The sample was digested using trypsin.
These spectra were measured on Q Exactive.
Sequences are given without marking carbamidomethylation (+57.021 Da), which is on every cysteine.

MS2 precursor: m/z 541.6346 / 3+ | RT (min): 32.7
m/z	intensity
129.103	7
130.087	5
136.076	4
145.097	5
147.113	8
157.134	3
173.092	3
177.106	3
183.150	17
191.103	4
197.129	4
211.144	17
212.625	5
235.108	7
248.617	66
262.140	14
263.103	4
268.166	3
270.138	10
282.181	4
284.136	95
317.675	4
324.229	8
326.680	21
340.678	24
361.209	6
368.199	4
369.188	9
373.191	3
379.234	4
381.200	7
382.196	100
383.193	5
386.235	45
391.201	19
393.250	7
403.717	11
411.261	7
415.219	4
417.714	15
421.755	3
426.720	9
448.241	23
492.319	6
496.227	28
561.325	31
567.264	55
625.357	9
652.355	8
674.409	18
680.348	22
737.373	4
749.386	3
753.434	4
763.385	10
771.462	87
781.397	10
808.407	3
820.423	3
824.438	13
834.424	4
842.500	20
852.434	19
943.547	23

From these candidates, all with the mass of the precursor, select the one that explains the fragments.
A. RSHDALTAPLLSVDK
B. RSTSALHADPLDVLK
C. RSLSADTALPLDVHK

RSHDALTAPLLSVDK, listed as A.

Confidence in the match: 99%
Peak assignments: {"129.103": "y1-H2O", "130.087": "y1-NH3", "145.097": "internal TA-CO", "147.113": "y1", "173.092": "internal TA", "183.150": "internal PL-CO", "191.103": "b3(2+)", "211.144": "internal PL", "248.617": "b4(2+)", "262.140": "y2", "282.181": "internal APL", "284.136": "b5(2+)", "324.229": "internal PLL", "340.678": "b6(2+)", "361.209": "y3", "381.200": "b3", "382.196": "b7-H2O(2+)", "386.235": "y7(2+)", "391.201": "b7(2+)", "411.261": "internal PLLS", "415.219": "internal LSVD", "417.714": "b8-H2O(2+)", "421.755": "y8(2+)", "426.720": "b8(2+)", "448.241": "y4", "496.227": "b4", "561.325": "y5", "567.264": "b5", "625.357": "internal PLLSVD", "652.355": "a6", "674.409": "y6", "680.348": "b6", "763.385": "b7-H2O", "771.462": "y7", "781.397": "b7", "824.438": "a8", "834.424": "b8-H2O", "842.500": "y8", "852.434": "b8", "943.547": "y9"}